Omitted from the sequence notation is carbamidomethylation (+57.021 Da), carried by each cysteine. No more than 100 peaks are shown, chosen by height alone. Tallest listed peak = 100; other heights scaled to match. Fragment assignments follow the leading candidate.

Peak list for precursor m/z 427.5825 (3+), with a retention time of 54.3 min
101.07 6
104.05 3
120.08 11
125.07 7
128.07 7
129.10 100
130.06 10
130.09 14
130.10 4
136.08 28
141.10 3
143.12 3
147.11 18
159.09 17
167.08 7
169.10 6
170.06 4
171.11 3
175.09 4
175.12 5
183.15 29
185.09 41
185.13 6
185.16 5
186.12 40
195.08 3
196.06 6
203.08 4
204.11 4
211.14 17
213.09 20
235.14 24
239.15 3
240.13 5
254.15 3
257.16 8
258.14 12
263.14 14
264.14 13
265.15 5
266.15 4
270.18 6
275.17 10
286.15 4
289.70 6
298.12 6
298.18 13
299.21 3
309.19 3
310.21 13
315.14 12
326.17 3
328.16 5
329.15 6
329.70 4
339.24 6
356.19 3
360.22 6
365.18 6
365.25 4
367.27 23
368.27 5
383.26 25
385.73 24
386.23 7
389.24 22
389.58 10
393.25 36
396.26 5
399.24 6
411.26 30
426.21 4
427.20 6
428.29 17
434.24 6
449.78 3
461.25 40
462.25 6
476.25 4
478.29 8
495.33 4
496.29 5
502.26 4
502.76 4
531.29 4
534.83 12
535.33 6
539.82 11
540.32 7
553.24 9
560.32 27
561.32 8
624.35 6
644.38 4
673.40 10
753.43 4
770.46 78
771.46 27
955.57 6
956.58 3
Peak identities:
y1 147.11
y2 275.17
y3 461.25
y4 560.32
y5 673.40
y6 770.46
y6²⁺ 385.73
y7²⁺ 449.78
y8 955.57
y8²⁺ 478.29
y9²⁺ 534.83
y10³⁺ 389.24
b2 213.09
b3 326.17
y1-H2O 129.10
y1-NH3 130.09
y2-H2O 257.16
y2-NH3 258.14
y6-NH3 753.43
b2-H2O 195.08
b4-H2O 365.18
a2 185.09
a3 298.18
int IGK 299.21
int PLV 310.21
int KPL 339.24
int PIGK 396.26
int LVW 399.24
int PLVW 496.29
int PLVWQ 624.35
immonium Q 101.07
immonium W 159.09
y1-H2O M+1 130.10
y6²⁺ M+1 386.23
y10³⁺ M+1 389.58
y3 M+1 462.25
y9²⁺ M+1 535.33
y4 M+1 561.32
y6 M+1 771.46
y8 M+1 956.58
Best hit: DPIGKPLVWQK
Estimated probability: 99%
Elemental formula: C61H97N15O15
Monoisotopic mass: 1279.7289 Da
Mass error: -2.5 ppm
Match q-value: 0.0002
Protein match: Carbohydrate binding family 6 (PBR_2262, D7SFG7)
Order not shown by the fragments: none

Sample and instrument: Organism(s): Segatella baroniae B14. Experimental condition: strain: B14; material: cells; medium: M2-B. Enzymatic digestion was performed using trypsin. The instrument in this experiment was Q Exactive HF; ions were fragmented by HCD.